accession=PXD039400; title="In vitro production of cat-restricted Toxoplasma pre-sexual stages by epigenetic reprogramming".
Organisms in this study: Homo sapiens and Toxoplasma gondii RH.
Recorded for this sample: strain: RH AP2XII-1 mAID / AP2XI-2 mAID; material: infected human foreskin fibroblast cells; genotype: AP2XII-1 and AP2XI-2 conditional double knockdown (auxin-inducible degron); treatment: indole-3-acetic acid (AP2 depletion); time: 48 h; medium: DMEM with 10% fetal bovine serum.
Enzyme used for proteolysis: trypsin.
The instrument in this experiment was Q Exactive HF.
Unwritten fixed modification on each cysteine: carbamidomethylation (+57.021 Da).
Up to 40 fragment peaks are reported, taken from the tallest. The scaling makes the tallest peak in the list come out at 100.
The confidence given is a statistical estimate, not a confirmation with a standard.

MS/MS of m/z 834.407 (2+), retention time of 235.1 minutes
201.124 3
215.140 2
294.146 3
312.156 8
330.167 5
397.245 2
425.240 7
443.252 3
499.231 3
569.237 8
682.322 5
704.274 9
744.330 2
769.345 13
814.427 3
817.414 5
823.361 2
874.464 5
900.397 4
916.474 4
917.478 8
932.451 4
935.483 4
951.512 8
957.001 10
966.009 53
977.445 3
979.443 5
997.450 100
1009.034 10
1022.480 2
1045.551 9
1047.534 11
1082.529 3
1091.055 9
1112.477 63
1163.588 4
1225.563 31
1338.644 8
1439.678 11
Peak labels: 569.24 [y4], 682.32 [y5 +L], 769.35 [y6 +S], 900.40 [y7 +M], 997.45 [y8 +P], 499.23 [y8 2+], 1112.48 [y9 +D], 1225.56 [y10 +I], 1338.64 [y11 +L], 1439.68 [y12 +T], 330.17 [b3 +EVT], 443.25 [b4 +L], 979.44 [y8-H2O], 312.16 [b3-H2O], 425.24 [b4-H2O], 201.12 [a2], 215.14 [int TL], 704.27 [int PMSLCD]
What it could be:
- EVTLIDPMSLCDFK (0.99)
Elemental formula: C73H118N16O24S2 | Calculated monoisotopic mass: 1666.7946 Da | Share of listed intensity explained: 64% | Backbone bonds with an ion: 9 of 13 | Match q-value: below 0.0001 | Residues whose order the peaks leave open: E1-V2, C11-K14